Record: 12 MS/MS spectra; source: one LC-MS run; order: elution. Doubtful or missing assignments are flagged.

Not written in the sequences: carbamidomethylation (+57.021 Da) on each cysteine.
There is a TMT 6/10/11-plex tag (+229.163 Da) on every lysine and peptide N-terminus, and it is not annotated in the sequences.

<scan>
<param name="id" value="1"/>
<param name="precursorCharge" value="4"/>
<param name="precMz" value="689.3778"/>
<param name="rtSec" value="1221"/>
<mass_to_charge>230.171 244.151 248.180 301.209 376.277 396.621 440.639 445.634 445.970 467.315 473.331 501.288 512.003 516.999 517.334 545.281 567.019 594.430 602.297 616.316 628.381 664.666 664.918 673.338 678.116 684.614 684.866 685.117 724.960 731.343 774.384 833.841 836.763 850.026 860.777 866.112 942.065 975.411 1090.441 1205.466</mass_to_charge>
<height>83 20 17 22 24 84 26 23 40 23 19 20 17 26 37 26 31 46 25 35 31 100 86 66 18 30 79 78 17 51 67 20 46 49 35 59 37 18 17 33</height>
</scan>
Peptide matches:
- AEDGATPS(ph)PSNETPKKK with an M+1 precursor (45%)
- AEDGATPS(ph)PSN(deam)ETPKKK (20%)
- AEDGATPSPSNET(ph)PKKK with an M+1 precursor (15%)
- AEDGATPSPS(ph)NETPKKK with an M+1 precursor (10%)
Peak assignments under the best match:
* 230.171 = tag ion
* 301.209 = b1
* 376.277 = y1
* 396.621 = y4^3
* 545.281 = b3
* 594.430 = y4^2
* 602.297 = b4
* 673.338 = b5
* 684.866 = precursor-NH3^4
* 685.117 = precursor-NH3^4 13C
* 774.384 = b6
* 850.026 = y9-NH3^2

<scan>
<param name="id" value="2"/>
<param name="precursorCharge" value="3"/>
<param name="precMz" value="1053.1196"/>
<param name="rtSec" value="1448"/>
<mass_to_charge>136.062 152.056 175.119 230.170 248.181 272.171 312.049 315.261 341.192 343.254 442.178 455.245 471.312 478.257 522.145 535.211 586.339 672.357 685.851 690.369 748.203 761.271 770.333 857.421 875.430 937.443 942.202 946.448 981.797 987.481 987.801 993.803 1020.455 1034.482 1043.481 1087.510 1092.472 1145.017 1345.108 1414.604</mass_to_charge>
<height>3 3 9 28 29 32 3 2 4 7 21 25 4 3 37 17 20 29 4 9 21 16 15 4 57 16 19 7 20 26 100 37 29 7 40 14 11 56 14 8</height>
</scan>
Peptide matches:
- LQDSSDPDTGSEEEGSSRLS(ph)PPHS(ph)PR with an M+1 precursor (80%)
- anything else (20%)
Peak assignments:
* 175.119 = y1
* 230.170 = tag ion
* 272.171 = y2
* 315.261 = a1
* 341.192 = y3-H3PO4
* 343.254 = b1
* 471.312 = b2
* 478.257 = y4-H3PO4
* 586.339 = b3
* 672.357 = y6-H3PO4
* 770.333 = y6
* 857.421 = b6-H2O
* 875.430 = b6
* 1087.510 = b8
* 1092.472 = y20-H3PO4^2
* 1145.017 = b20-H3PO4^2

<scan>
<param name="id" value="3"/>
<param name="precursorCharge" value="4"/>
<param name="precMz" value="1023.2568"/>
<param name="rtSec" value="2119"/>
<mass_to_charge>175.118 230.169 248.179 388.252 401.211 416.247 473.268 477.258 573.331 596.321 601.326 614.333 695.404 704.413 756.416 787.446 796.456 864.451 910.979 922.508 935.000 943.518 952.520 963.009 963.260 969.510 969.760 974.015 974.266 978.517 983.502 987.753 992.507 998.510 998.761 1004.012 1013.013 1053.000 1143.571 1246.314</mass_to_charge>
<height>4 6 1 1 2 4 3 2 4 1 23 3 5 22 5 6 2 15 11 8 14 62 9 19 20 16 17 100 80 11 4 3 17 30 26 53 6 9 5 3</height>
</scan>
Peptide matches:
- WGQPPS(ph)PTPVPRPPDADPNTPS(ph)PKPLEGRPER with an M+2 precursor (65%)
- WGQPPS(ph)PTPVPRPPDADPNT(ph)PSPKPLEGRPER with an M+2 precursor (15%)
- WGQPPSPT(ph)PVPRPPDADPNTPS(ph)PKPLEGRPER with an M+2 precursor (10%)
- anything else (10%)
Peak assignments under the best match:
* 175.118 = y1
* 230.169 = tag ion
* 388.252 = a1
* 401.211 = y3
* 416.247 = b1
* 473.268 = b2
* 477.258 = y8^2
* 573.331 = a3
* 596.321 = y5-H2O
* 601.326 = b3
* 614.333 = y5
* 695.404 = y10-H2O^2
* 704.413 = y10^2
* 756.416 = b12-H3PO4^2
* 787.446 = y12-H3PO4^2
* 864.451 = b6-H3PO4
* 910.979 = b15-H3PO4^2
* 943.518 = y15-H3PO4^2
* 983.502 = y15-H2O^2
* 992.507 = y15^2
* 1004.012 = b17-H3PO4^2
* 1053.000 = b17^2

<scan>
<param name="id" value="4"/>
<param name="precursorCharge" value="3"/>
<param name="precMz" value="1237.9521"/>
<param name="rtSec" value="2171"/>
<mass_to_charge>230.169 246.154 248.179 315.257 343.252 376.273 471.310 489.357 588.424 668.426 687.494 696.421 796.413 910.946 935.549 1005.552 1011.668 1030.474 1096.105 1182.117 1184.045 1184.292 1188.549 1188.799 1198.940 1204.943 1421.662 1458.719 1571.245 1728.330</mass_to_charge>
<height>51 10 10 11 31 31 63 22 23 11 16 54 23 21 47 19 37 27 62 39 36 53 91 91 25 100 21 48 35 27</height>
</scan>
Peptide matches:
- IQPQPPDEDGDHS(ph)DKEDEQPQVVVLK with an M+2 precursor (90%)
Peak assignments:
* 230.169 = tag ion
* 315.257 = a1
* 343.252 = b1
* 376.273 = y1
* 471.310 = b2
* 489.357 = y2
* 588.424 = y3
* 668.426 = a4
* 687.494 = y4
* 696.421 = b4
* 935.549 = y12^2
* 1005.552 = b7
* 1011.668 = y7
* 1096.105 = y15-H3PO4^2
* 1182.117 = y17-H3PO4^2
* 1421.662 = b11
* 1458.719 = y22-H3PO4^2

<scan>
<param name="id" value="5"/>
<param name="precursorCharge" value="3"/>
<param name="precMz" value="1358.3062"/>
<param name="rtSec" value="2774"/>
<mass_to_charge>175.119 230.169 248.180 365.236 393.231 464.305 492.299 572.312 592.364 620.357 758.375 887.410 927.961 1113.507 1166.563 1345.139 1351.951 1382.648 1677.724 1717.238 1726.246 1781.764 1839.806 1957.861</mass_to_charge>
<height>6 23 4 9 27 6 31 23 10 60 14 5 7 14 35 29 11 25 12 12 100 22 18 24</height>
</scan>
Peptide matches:
- YVEPPEMIGPMRPEQFSDEVEPATPEEGEPATQR with an M+1 precursor (55%)
- YVEPPEMIGPMRPEQ(deam)FSDEVEPATPEEGEPATQR (5%)
- anything else (40%)
Peak assignments under the best match:
* 175.119 = y1
* 230.169 = tag ion
* 365.236 = a1
* 393.231 = b1
* 464.305 = a2
* 492.299 = b2
* 572.312 = y5
* 758.375 = y7
* 887.410 = y8
* 1113.507 = y10
* 1382.648 = y13

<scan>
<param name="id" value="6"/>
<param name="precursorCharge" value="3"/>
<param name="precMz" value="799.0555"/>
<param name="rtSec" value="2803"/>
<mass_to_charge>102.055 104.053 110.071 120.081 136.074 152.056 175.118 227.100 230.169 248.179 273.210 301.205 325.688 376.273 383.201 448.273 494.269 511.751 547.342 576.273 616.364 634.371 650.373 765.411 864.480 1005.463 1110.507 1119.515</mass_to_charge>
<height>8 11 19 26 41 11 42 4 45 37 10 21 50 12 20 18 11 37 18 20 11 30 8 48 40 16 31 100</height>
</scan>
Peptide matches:
- AFVSMVYSEEGAEDRTFAR with an M+1 precursor (99%)
Peak assignments:
* 102.055 = imm(E)
* 104.053 = imm(M)
* 120.081 = imm(F)
* 136.074 = imm(Y)
* 175.118 = y1
* 230.169 = tag ion
* 273.210 = a1
* 301.205 = b1
* 325.688 = y5^2
* 383.201 = y6^2
* 448.273 = b2
* 494.269 = y4
* 511.751 = y9^2
* 547.342 = b3
* 576.273 = y10^2
* 616.364 = b4-H2O
* 634.371 = b4
* 650.373 = y5
* 765.411 = b5
* 864.480 = b6
* 1005.463 = y9-NH3

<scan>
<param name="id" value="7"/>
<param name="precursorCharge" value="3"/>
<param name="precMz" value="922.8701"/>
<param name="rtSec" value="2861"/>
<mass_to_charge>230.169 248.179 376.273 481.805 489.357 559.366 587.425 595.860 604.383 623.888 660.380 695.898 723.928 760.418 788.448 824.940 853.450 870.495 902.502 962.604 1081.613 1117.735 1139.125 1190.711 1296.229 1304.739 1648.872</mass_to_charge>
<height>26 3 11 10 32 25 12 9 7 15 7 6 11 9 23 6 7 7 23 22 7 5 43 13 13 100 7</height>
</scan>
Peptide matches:
- KIFDIDEAEEGVKDLK with an M+1 precursor (99%)
Peak assignments:
* 230.169 = tag ion
* 376.273 = y1
* 481.805 = b4^2
* 489.357 = y2
* 559.366 = y6^2
* 587.425 = b1
* 595.860 = b6^2
* 604.383 = y3
* 623.888 = y7^2
* 660.380 = b7^2
* 695.898 = b8^2
* 723.928 = y9^2
* 760.418 = b9^2
* 788.448 = y10^2
* 824.940 = b10^2
* 853.450 = b11^2
* 902.502 = y12^2
* 962.604 = b4
* 1081.613 = b13^2
* 1117.735 = y6
* 1139.125 = b14^2
* 1190.711 = b6
* 1648.872 = b10

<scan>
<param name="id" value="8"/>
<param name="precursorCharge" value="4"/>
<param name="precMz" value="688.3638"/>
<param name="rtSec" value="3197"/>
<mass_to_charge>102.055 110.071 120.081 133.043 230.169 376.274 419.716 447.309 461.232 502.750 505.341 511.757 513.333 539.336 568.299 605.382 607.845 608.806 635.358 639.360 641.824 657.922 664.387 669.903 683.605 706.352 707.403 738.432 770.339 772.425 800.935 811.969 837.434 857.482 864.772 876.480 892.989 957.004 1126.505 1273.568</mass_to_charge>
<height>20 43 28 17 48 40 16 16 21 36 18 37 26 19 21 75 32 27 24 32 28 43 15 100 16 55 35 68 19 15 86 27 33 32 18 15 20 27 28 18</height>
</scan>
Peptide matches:
- LYEAMCEFHEAEKLYK with an M+2 precursor (99%)
Peak assignments:
* 102.055 = imm(E)
* 110.071 = imm(H)
* 120.081 = imm(F)
* 133.043 = imm(C(cam))
* 230.169 = tag ion
* 376.274 = y1
* 505.341 = y4^2
* 539.336 = y2
* 605.382 = y6^2
* 635.358 = b3
* 669.903 = y7^2
* 683.605 = precursor-NH3^4
* 738.432 = y8^2
* 770.339 = b10^2
* 811.969 = y9^2
* 837.434 = b5
* 876.480 = y10^2
* 1126.505 = b7
* 1273.568 = b8

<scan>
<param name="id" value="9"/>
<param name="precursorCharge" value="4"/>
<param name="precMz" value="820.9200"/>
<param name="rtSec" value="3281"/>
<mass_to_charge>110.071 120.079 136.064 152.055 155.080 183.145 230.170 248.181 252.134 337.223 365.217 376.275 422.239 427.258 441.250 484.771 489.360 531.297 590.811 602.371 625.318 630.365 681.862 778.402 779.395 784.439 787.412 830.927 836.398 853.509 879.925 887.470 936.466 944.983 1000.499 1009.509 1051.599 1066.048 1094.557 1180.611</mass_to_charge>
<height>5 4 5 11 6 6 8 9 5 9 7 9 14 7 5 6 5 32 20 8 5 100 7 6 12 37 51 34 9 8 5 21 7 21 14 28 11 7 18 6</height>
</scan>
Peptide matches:
- ETAVPGPLGIEDISPNLS(ph)PDDKSFSR with an M+1 precursor (99%)
Peak assignments:
* 120.079 = imm(F)
* 155.080 = internal-PG
* 230.170 = tag ion
* 252.134 = internal-PGP
* 365.217 = internal-PGPL
* 422.239 = internal-PGPLG
* 427.258 = y5^2
* 484.771 = y6^2
* 531.297 = b3
* 590.811 = y8^2
* 602.371 = a4
* 625.318 = y9-H3PO4^2
* 630.365 = b4
* 681.862 = y10-H3PO4^2
* 784.439 = b6
* 787.412 = y12-H3PO4^2
* 830.927 = y13-H3PO4^2
* 836.398 = y12^2
* 853.509 = y5
* 887.470 = y14-H3PO4^2
* 936.466 = y14^2
* 944.983 = y15-H3PO4^2
* 1009.509 = y16-H3PO4^2
* 1051.599 = b9
* 1066.048 = y17-H3PO4^2
* 1094.557 = y18-H3PO4^2
* 1180.611 = y8

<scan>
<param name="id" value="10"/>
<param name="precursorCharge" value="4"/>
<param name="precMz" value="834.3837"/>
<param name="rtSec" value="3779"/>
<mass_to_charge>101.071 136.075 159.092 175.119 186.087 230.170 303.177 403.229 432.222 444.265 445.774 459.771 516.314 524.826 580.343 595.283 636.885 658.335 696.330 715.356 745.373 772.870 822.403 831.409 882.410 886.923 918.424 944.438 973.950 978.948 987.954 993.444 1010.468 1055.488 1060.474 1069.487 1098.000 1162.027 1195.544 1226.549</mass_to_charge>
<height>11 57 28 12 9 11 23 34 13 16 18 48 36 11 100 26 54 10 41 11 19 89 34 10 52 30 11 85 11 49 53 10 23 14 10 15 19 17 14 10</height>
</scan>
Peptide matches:
- VDWDDRWINDVEDSYGQQWTYEQR with an M+2 precursor (99%)
Peak assignments:
* 101.071 = imm(Q)
* 136.075 = imm(Y)
* 159.092 = imm(W)
* 175.119 = y1
* 186.087 = internal-GQ
* 230.170 = tag ion
* 303.177 = y2
* 432.222 = y3
* 444.265 = b2
* 595.283 = y4
* 658.335 = b8^2
* 696.330 = y5
* 715.356 = b9^2
* 745.373 = b4
* 772.870 = b10^2
* 822.403 = b11^2
* 882.410 = y6
* 886.923 = b12^2
* 944.438 = b13^2
* 978.948 = b14-H2O^2
* 987.954 = b14^2
* 993.444 = y7-NH3
* 1010.468 = y7
* 1060.474 = b15-H2O^2
* 1069.487 = b15^2
* 1098.000 = b16^2
* 1162.027 = b17^2
* 1195.544 = y9

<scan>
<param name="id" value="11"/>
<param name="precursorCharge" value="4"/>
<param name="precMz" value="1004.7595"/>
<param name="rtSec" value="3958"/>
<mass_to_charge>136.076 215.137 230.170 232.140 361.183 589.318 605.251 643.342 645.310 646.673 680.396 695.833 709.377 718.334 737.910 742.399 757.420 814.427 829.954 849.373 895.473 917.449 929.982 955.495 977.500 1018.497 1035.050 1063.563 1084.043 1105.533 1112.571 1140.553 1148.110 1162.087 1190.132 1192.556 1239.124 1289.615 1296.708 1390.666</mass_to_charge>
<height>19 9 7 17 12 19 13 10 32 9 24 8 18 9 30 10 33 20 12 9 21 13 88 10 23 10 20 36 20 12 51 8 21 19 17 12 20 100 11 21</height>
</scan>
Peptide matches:
- LSEMSVTLLRDPSM(ox)S(ph)PLGVATLTPSSTCPSLVEGR with an M+2 precursor (70%)
- LSEMSVTLLRDPSM(ox)SPLGVAT(ph)LTPSSTCPSLVEGR with an M+2 precursor (10%)
- anything else (20%)
Peak assignments under the best match:
* 215.137 = internal-TL
* 230.170 = tag ion
* 232.140 = y2
* 361.183 = y3
* 643.342 = y6-NH3
* 645.310 = y12^2
* 680.396 = b10^2
* 695.833 = y13^2
* 737.910 = b11^2
* 757.420 = y7
* 829.954 = b13^2
* 917.449 = y8
* 1018.497 = y9
* 1105.533 = y10
* 1192.556 = y11
* 1289.615 = y12
* 1390.666 = y13

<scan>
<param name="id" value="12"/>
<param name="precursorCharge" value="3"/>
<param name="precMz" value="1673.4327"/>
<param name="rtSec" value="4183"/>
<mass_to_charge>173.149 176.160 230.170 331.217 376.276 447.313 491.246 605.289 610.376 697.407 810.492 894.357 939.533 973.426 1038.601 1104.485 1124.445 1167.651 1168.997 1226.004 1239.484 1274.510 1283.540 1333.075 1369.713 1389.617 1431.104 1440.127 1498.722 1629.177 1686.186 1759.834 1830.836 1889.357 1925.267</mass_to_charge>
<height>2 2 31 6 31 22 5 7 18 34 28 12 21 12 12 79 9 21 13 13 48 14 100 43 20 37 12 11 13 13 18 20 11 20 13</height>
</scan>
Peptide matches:
- TCNCETEDYGEKFDENDVITCFANFESDEVELSYAK with an M+2 precursor (90%)
- TCNCETEDYGEKFDENDVITCFAN(deam)FESDEVELSYAK with an M+1 precursor (5%)
Peak assignments under the best match:
* 230.170 = tag ion
* 331.217 = b1
* 376.276 = y1
* 447.313 = y2
* 491.246 = b2
* 605.289 = b3
* 610.376 = y3
* 697.407 = y4
* 810.492 = y5
* 894.357 = b5
* 939.533 = y6
* 973.426 = b12^2
* 1038.601 = y7
* 1104.485 = b14^2
* 1124.445 = b7
* 1167.651 = y8
* 1168.997 = b15^2
* 1239.484 = b8
* 1283.540 = b17^2
* 1333.075 = b18^2
* 1369.713 = y10
* 1389.617 = b19^2
* 1440.127 = b20^2
* 1498.722 = y11
* 1759.834 = y13

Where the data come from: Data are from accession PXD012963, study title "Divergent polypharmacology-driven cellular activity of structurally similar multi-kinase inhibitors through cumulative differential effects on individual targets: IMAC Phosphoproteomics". The sample derives from Homo sapiens. The study compares two structurally related multi-kinase inhibitors, foretinib and cabozantinib, in lung cancer cells to explain their different anticancer activity. This dataset holds IMAC phosphoproteomics of H1155 cells treated with either drug or DMSO in duplicate, with all six samples combined in one TMT 6-plex pool and split into fractions. The sample: strain: NCI-H1155; material: cells; health: lung cancer cell line; dose: 1 µM; time: 3 h; extract: IMAC phosphopeptide enrichment; tmt channels: DMSO vehicle, foretinib, cabozantinib (duplicates each). Digestion enzyme: trypsin. The mass spectrometer was Q Exactive.